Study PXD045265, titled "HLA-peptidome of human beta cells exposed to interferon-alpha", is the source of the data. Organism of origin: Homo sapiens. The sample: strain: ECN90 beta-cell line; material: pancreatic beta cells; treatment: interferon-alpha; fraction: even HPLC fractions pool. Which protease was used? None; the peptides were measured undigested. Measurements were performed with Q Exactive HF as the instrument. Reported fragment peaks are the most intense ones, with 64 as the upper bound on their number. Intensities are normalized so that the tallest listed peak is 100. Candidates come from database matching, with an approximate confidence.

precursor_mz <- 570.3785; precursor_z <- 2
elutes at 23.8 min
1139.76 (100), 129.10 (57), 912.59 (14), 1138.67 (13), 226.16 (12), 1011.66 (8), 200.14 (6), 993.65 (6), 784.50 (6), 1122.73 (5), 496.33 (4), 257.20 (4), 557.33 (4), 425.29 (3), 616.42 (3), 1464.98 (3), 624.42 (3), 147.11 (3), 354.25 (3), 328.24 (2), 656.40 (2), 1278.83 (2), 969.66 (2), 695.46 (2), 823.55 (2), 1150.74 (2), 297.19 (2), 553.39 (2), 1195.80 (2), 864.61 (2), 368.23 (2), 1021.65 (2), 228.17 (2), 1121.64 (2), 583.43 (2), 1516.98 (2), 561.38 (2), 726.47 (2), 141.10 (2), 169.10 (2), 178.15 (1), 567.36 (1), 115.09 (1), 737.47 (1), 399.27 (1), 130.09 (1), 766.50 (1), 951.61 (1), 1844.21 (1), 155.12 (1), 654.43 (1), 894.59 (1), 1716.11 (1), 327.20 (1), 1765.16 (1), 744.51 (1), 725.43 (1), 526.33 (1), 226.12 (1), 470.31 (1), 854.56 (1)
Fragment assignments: 147.11 y1; 557.33 y5; 656.40 y6; 784.50 y7; 912.59 y8; 1011.66 y9; 228.17 b2; 583.43 b5; 864.61 b8; 993.65 b9; 129.10 y1-H2O; 130.09 y1-NH3; 894.59 y8-H2O; 561.38 parent-H2O^2; 1139.76 parent
Peptide: KVKKVPLAEK [0.99]
Mods: none; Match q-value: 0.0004; From protein: Guanine nucleotide-binding protein G(s) subunit alpha isoforms XLas (GNAS, Q5JWF2); Position in protein: 635-644; Taxon: Homo sapiens